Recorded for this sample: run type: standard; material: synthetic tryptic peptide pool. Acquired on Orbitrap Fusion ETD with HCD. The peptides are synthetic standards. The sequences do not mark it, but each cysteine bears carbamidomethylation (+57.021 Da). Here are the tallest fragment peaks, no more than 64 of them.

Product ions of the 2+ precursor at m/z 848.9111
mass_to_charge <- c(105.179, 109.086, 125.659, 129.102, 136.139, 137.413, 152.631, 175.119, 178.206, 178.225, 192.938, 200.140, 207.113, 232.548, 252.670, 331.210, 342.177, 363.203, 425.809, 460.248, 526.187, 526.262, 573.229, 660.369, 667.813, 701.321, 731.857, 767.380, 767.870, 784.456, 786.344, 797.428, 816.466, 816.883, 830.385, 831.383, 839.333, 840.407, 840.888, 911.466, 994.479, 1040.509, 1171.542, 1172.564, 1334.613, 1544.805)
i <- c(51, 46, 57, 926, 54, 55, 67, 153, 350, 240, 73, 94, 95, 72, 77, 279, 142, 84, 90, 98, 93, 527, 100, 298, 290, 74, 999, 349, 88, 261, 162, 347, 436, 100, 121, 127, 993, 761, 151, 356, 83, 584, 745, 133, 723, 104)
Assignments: 175.119 [y1 +R], 331.210 [y3 +GV], 460.248 [y4 +E], 660.369 [y6 +SI], 797.428 [y7 +H], 911.466 [y8 +N], 1040.509 [y9 +E], 1171.542 [y10 +M], 1334.613 [y11 +Y], 667.813 [y11^2], 731.857 [y12^2 +K], 767.380 [y13^2 +A], 363.203 [b3 +YAK], 526.262 [b4 +Y], 786.344 [b6 +ME], 207.113 [a2], 840.407 [precursor-NH3^2], 200.140 [internal-AK], 767.870 [y13^2 M+1], 1172.564 [y10 M+1]
Best match: YAKYMENHSIEGVR
Probability: 99%
Modifications: none | Elemental formula: C74H113N21O23S | Calculated monoisotopic mass: 1695.8039 Da | Error: +2.2 ppm | Intensity explained: 59% | Backbone bonds with an ion: 11 of 13 | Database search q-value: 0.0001 | Observed mass: 1695.808 Da | Residues whose order the peaks leave open: S9-I10, G12-V13